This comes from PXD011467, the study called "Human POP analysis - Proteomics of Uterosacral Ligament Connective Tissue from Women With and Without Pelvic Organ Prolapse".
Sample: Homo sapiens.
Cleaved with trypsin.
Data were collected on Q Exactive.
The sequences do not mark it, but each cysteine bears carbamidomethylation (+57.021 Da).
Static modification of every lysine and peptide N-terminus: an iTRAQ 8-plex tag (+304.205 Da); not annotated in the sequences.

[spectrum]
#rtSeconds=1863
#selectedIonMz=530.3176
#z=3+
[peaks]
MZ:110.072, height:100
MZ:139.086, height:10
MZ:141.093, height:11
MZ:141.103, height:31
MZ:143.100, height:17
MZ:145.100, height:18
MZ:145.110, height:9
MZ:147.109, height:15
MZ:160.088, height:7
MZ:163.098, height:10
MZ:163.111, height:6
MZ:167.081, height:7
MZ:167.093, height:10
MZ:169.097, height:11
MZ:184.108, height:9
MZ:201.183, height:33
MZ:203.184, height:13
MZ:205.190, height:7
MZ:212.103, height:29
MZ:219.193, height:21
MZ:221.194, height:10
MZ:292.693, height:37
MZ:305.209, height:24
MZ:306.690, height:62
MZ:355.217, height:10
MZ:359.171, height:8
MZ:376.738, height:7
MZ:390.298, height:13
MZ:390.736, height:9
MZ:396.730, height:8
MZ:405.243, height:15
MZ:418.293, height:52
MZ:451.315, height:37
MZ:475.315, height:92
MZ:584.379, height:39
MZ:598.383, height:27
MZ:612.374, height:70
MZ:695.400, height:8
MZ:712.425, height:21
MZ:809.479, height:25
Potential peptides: {"IGHPAPNFK": "confident"}
Modifications: only the fixed ones | Formula: C60[13C]14H117N19[15N]2O17 | Calculated monoisotopic mass: 1587.9347 Da | Precursor mass error: -2.3 ppm | Explained intensity: 74% | Bonds covered: 8 of 8 | Taxon: Homo sapiens
Peak labels: 451.315 -> y1; 598.383 -> y2; 712.425 -> y3; 809.479 -> y4; 405.243 -> y4^2; 418.293 -> b1; 475.315 -> b2; 612.374 -> b3; 306.690 -> b3^2; 355.217 -> b4^2; 390.736 -> b5^2; 695.400 -> y3-17; 396.730 -> y4-17^2; 390.298 -> a1; 584.379 -> a3; 141.103 -> int PA-28; 169.097 -> int PA; 184.108 -> int PN-28; 212.103 -> int PN; 359.171 -> int PNF; 110.072 -> imm(H); 305.209 -> tag ion